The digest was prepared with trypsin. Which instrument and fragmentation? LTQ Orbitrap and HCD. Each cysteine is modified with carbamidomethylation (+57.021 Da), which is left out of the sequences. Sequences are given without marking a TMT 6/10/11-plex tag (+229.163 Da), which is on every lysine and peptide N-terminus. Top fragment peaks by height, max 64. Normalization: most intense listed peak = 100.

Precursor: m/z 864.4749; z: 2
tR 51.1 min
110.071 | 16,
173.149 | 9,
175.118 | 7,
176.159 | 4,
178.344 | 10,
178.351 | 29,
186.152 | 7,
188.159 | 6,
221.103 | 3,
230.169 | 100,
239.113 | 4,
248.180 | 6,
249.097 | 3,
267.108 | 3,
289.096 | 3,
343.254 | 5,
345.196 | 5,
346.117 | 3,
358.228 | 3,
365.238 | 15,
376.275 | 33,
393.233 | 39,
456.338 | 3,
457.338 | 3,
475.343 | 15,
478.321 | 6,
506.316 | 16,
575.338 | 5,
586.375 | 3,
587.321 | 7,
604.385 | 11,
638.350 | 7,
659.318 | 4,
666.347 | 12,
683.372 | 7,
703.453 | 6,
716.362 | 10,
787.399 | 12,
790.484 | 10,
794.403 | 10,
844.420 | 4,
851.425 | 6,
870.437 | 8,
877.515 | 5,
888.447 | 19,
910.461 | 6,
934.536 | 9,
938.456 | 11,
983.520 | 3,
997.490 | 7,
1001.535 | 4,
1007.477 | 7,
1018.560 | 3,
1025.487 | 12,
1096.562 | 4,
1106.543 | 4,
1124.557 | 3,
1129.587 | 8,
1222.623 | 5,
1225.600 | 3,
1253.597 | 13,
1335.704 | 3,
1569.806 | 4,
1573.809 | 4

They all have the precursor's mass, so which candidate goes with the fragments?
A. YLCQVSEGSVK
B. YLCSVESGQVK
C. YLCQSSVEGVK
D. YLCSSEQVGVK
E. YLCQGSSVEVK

Answer: E, YLCQGSSVEVK.

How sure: 99%
Fragment annotation:
- y(1) +K, 376.275
- y(2) +V, 475.343
- y(3) +E, 604.385
- y(4) +V, 703.453
- y(5) +S, 790.484
- y(6) +S, 877.515
- y(7) +G, 934.536
- y(9) +CQ, 1222.623
- y(10) +L, 1335.704
- b(1) +Y, 393.233
- b(2) +L, 506.316
- b(3) +C, 666.347
- b(4) +Q, 794.403
- b(5) +G, 851.425
- b(6) +S, 938.456
- b(7) +S, 1025.487
- b(8) +V, 1124.557
- b(9) +E, 1253.597
- y(3)-18, 586.375
- b(7)-18, 1007.477
- b(8)-18, 1106.543
- a(1), 365.238
- a(2), 478.321
- a(3), 638.350
- a(6), 910.461
- a(7), 997.490
- a(8), 1096.562
- a(9), 1225.600
- internal-CQ, 289.096
- internal-CQG, 346.117
- cleaved tag, 230.169